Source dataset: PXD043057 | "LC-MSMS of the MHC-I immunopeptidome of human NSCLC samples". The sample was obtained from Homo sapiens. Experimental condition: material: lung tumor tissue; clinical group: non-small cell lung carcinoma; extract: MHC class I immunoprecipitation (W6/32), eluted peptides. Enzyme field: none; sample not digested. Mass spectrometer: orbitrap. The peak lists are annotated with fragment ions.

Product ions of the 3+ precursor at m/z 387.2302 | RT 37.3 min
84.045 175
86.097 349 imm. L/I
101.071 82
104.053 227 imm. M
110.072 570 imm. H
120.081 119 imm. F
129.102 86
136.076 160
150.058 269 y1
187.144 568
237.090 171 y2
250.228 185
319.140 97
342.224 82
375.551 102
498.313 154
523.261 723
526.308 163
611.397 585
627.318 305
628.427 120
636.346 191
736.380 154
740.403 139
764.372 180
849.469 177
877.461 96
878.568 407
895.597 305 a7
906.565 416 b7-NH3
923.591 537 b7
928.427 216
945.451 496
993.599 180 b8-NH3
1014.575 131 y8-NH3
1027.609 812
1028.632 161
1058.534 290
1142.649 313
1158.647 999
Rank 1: KRKLFIHSM
Confidence: probable, 90%
Modified residues: none | Chemical formula: C53H90N16O11S | Calculated monoisotopic mass: 1158.6696 Da | Mass error: -0.7 ppm | Share of listed intensity explained: 28% | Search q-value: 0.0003 | Protein: Caspase recruitment domain-containing protein 16 (CARD16, Q5EG05) | Residues: 9-17 | Protein's organism: Homo sapiens | Observed mass: 1158.669 Da